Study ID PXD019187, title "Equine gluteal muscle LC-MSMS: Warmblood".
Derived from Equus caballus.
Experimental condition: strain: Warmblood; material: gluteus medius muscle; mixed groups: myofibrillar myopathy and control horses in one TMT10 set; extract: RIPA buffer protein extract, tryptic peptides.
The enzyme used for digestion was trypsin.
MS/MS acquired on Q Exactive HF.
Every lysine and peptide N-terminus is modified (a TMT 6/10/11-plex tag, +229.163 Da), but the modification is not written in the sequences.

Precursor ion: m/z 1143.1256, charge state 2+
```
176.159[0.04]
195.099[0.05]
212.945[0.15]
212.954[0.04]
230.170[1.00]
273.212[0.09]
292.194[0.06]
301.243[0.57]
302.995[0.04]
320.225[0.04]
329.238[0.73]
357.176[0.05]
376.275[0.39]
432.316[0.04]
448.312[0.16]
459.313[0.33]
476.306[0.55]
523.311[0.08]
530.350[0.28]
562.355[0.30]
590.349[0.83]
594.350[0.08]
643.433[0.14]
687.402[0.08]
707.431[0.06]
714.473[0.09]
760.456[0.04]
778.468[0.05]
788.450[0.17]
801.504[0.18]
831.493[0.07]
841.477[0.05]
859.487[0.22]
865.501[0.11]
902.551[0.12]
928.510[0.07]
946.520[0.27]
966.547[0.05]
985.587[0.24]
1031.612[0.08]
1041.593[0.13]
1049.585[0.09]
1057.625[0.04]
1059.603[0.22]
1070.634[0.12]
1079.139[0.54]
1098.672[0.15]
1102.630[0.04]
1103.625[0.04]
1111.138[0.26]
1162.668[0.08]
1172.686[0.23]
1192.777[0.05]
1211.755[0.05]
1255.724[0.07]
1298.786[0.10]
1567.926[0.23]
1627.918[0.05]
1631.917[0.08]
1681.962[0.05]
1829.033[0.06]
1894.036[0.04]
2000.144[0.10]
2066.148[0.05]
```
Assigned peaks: y1 (376.275) | y2 (523.311) | y3 (594.350) | y4 (707.431) | y5 (778.468) | y6 (865.501) | y7 (966.547) | b1 (329.238) | b2 (476.306) | b3 (590.349) | b4 (687.402) | b5 (788.450) | b6 (859.487) | b7 (946.520) | b8 (1059.603) | b9 (1172.686) | y2-64 (459.313) | y3-64 (530.350) | y4-64 (643.433) | y5-64 (714.473) | y6-64 (801.504) | y7-64 (902.551) | y8-64 (1049.585) | y9-64 (1162.668) | y14-64 (1631.917) | b6-18 (841.477) | b7-18 (928.510) | b8-18 (1041.593) | b10-64 (1255.724) | b14-64 (1627.918) | a1 (301.243) | a2 (448.312) | a3 (562.355) | a5 (760.456) | a6 (831.493) | a8 (1031.612) | p-64^2 (1111.138) | internal PTAS (357.176) | tag ion (230.170)
Assignment: VFNPTASIIM[Oxidation]TSALAM[Oxidation]K, probability 99%
Modified residues: oxidation on M10 and oxidation on M16
Chemical formula: C96[13C]8H175N21[15N]2O29S2
Share of listed intensity explained: 77%
Cleavages seen: 16 of 16
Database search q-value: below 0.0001
Stretches of unproven order: none